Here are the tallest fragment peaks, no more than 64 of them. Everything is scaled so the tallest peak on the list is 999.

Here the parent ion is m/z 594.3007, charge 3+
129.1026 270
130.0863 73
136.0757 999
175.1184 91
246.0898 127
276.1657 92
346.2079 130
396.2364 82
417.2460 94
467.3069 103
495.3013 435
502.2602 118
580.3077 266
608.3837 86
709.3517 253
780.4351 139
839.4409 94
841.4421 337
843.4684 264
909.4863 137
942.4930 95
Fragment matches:
| m/z | ion |
|---|---|
| 346.2079 | y3 +AQK |
| 417.2460 | y4 +A |
| 580.3077 | y5 +Y |
| 709.3517 | y6 +E |
| 396.2364 | b4 |
| 495.3013 | b5 +V |
| 608.3837 | b6 +L |
| 780.4351 | b8 +GD |
| 909.4863 | b9 +E |
| 129.1026 | y1-H2O |
| 130.0863 | y1-NH3 |
| 467.3069 | a5 |
| 136.0757 | immonium Y |
Peptide: RPAAVLGDEYEYAAQK [0.99]
Modified residues: none; Molecular formula: C79H121N21O26; Share of listed intensity explained: 72%; Backbone bonds with an ion: 9 of 15; Order not shown by the fragments: R1-A4, G7-D8, A14-K16

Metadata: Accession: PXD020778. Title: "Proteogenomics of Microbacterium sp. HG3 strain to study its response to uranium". Source species: Microbacterium sp. The sample: strain: HG3. Enzymatic digestion was performed using trypsin. The mass spectrometer used for acquisition was Q Exactive HF.